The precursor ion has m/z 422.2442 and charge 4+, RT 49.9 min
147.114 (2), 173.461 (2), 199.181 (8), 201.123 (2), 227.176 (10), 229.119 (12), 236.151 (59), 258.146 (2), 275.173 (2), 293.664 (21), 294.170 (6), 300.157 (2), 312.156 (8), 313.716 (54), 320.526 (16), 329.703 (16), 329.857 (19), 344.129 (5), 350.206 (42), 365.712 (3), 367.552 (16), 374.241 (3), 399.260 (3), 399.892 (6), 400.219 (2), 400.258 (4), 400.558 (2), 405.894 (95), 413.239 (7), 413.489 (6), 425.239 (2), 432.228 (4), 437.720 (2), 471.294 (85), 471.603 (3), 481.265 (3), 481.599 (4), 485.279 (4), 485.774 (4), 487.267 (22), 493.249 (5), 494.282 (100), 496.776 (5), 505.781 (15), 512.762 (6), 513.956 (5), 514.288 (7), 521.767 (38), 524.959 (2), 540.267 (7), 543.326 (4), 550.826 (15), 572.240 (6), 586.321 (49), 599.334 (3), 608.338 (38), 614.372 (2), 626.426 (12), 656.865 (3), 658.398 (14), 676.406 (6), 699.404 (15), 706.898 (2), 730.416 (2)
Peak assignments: 147.114 = y1 +K, 471.294 = y4 +NLP, 236.151 = y4++, 586.321 = y5 +D, 293.664 = y5++, 699.404 = y6 +L, 350.206 = y6++, 487.267 = y12+++, 524.959 = y13+++ +I, 227.176 = b2 +II, 730.416 = b6, 365.712 = b6++, 494.282 = b8++ +EK, 329.857 = b8+++, 550.826 = b9++ +L, 367.552 = b9+++, 608.338 = b10++ +D, 405.894 = b10+++, 481.599 = b12+++ +NL, 513.956 = b13+++ +P, 425.239 = b4-CH4SO, 485.279 = b8-H2O++, 485.774 = b8-NH3++, 599.334 = b10-H2O++, 199.181 = a2, 201.123 = int. ID-CO, 229.119 = int. ID, 258.146 = int. KE, 514.288 = b13+++ iso1
Sequence: IIDM(ox)IKEKLDNLPK
Certainty: very strong, 98%
Monoisotopic mass: 1684.9433 Da | Precursor mass error: +2.6 ppm | Intensity explained: 70% | Cleavages seen: 8 of 13 | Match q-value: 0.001 | From protein: Ankyrin repeat and EF-hand domain-containing protein 1 (Ankef1, Q9D2J7) | Protein positions: 639-652 | Species: Mus musculus

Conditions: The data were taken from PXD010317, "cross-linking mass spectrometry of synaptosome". The sample derives from Mus musculus. Experimental condition: run type: fraction series; strain: C57BL/6; material: cerebellum; extract: synaptosome fraction; treatment: DSSO cross-linking; fraction: SCX fraction 17. Proteins were subjected to digestion with trypsin. Measured on LTQ Orbitrap Elite (CID).